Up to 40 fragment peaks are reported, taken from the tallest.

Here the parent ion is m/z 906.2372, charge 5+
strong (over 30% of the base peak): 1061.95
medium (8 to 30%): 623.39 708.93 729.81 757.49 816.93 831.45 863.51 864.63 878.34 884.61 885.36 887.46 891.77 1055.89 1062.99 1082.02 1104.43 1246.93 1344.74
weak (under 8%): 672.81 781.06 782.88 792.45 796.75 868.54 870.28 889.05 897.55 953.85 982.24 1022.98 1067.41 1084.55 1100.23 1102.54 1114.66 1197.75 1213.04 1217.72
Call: no confident match
Observed mass: 4526.150 Da

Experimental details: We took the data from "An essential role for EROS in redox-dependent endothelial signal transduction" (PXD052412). Taxon: Homo sapiens. The peptides come from proteins digested with trypsin. The instrument in this experiment was LTQ Orbitrap Elite; ions were fragmented by CID. Fragments were measured at unit resolution, so match them within 0.5 m/z.